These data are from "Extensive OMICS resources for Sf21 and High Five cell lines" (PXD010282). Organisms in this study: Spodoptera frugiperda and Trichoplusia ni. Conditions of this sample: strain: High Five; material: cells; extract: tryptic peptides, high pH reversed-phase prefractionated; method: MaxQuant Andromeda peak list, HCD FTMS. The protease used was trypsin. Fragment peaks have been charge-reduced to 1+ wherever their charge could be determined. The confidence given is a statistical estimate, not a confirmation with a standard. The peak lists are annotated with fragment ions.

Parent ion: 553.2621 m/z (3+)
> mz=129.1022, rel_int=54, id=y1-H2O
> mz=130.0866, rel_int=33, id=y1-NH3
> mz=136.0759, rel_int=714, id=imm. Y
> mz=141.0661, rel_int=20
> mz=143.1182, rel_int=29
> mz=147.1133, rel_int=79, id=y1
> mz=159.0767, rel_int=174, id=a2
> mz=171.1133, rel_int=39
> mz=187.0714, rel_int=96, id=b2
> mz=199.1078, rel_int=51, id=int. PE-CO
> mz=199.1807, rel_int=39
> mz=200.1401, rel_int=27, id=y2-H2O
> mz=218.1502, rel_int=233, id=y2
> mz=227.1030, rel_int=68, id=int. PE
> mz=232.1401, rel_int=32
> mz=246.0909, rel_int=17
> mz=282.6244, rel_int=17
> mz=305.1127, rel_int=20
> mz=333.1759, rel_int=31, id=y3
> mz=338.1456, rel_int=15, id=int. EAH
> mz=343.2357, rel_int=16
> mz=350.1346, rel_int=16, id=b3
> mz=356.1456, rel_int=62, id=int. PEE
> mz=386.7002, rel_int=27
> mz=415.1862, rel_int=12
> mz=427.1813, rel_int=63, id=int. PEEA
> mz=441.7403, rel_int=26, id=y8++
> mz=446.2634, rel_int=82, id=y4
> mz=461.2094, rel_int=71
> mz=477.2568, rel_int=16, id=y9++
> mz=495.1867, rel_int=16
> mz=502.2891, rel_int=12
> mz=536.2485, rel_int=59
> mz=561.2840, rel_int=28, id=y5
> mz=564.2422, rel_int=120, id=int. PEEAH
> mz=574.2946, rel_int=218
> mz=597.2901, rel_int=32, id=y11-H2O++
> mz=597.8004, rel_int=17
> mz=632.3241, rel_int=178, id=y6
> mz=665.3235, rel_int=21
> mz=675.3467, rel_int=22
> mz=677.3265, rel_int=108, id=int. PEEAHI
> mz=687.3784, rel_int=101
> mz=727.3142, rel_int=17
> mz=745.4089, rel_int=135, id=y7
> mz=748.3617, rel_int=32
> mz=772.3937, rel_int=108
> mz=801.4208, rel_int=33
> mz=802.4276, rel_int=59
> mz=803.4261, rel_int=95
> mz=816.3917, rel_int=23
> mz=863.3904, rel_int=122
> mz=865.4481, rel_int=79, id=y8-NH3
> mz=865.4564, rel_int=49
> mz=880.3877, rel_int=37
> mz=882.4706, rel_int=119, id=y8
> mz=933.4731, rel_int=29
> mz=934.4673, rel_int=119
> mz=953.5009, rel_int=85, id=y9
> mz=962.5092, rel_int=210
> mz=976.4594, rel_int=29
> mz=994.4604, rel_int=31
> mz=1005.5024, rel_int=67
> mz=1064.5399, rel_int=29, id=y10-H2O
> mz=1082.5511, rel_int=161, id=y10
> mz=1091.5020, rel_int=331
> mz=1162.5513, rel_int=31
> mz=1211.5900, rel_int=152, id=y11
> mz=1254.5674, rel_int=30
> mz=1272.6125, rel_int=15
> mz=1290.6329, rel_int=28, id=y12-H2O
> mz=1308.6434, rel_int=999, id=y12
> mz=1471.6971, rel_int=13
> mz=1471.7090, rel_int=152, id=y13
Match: DAYPEEAHIADLDAK
Conf.: 99%
Molecular formula: C72H108N18O27
Calculated monoisotopic mass: 1656.7631 Da
Error: +0.8 ppm
Bonds covered: 13 of 14
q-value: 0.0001
Neutral mass: 1656.764 Da
Stretches of unproven order: D1-A2